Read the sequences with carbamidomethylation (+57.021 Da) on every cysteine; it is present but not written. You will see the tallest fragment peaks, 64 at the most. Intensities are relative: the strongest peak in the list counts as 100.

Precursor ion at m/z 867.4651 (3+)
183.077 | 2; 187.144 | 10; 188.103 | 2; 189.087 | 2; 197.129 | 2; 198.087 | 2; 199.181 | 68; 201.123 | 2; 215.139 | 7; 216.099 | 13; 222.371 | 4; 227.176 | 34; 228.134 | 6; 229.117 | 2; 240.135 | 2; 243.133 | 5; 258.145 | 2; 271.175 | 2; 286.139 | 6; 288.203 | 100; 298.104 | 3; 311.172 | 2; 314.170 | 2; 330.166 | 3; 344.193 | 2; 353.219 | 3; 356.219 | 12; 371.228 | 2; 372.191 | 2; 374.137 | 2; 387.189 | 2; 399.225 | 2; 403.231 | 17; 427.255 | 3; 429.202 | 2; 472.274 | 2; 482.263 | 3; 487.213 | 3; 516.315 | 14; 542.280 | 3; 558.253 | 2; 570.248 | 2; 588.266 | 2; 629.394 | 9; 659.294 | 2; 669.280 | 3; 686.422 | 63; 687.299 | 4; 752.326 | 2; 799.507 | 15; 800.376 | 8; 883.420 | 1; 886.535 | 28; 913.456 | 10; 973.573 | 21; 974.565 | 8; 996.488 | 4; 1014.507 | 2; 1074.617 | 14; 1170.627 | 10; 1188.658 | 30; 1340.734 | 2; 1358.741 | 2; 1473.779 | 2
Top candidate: IIEADSGNITIDGINTSSIGLLDLR
Chance of being right: 0.99
Runners-up: -
Chemical formula: C111H190N30O41; Theoretical neutral mass: 2599.3705 Da; Precursor mass error: +1.2 ppm; Share of listed intensity explained: 91%; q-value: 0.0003; Protein: Metal resistance protein YCF1 (SMACR_01966, A0A8S8ZFP1); Protein's organism: Sordaria macrospora; Order not fixed by the main ion series: S6-N8, G13-I14, L24-R25
Fragment ions:
183.077 | 2 = unassigned; 187.144 | 10 = internal IT-28; 188.103 | 2 = internal NT-28; 189.087 | 2 = internal TS; 197.129 | 2 = internal IT-18; 198.087 | 2 = internal NT-18; 199.181 | 68 = a2; 201.123 | 2 = internal SI; 215.139 | 7 = internal IT; 216.099 | 13 = internal NT; 222.371 | 4 = unassigned; 227.176 | 34 = b2; 228.134 | 6 = internal NI; 229.117 | 2 = internal ID; 240.135 | 2 = internal SIG-18; 243.133 | 5 = internal IE; 258.145 | 2 = internal SIG; 271.175 | 2 = y2-17; 286.139 | 6 = internal IDG; 288.203 | 100 = y2; 298.104 | 3 = unassigned; 311.172 | 2 = unassigned; 314.170 | 2 = internal IEA; 330.166 | 3 = internal TID; 344.193 | 2 = unassigned; 353.219 | 3 = unassigned; 356.219 | 12 = b3; 371.228 | 2 = internal SIGL; 372.191 | 2 = internal SGNI; 374.137 | 2 = unassigned; 387.189 | 2 = internal TIDG; 399.225 | 2 = internal IDGI; 403.231 | 17 = y3; 427.255 | 3 = b4; 429.202 | 2 = unassigned; 472.274 | 2 = unassigned; 482.263 | 3 = unassigned; 487.213 | 3 = unassigned; 516.315 | 14 = y4; 542.280 | 3 = b5; 558.253 | 2 = unassigned; 570.248 | 2 = unassigned; 588.266 | 2 = unassigned; 629.394 | 9 = y5; 659.294 | 2 = unassigned; 669.280 | 3 = unassigned; 686.422 | 63 = y6; 687.299 | 4 = unassigned; 752.326 | 2 = unassigned; 799.507 | 15 = y7; 800.376 | 8 = b8; 883.420 | 1 = unassigned; 886.535 | 28 = y8; 913.456 | 10 = b9; 973.573 | 21 = y9; 974.565 | 8 = unassigned; 996.488 | 4 = b10-18; 1014.507 | 2 = b10; 1074.617 | 14 = y10; 1170.627 | 10 = y11-18; 1188.658 | 30 = y11; 1340.734 | 2 = y13-18; 1358.741 | 2 = y13; 1473.779 | 2 = y14

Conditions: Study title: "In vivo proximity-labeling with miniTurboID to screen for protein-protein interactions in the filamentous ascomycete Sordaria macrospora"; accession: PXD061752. Species: Sordaria macrospora. Proximity labeling (BioID) with a smaller miniTurboID biotin ligase was tested in the filamentous fungus Sordaria macrospora, using the STRIPAK interactor SCI1 as bait. Strains expressing SCI1-TurboID, SCI1-miniTurboID (complementing a sci1 deletion) or free TurboID (control) were grown in three biological replicates, and biotinylated proteins were enriched and identified by label-free LC-MS. The sample: material: mycelium, biotin affinity-enriched proteins; medium: Biomalt maize medium. Peptides were generated by digestion with trypsin. What were the spectra measured on? Q Exactive HF. Note that fragments of known charge are reported as if singly charged.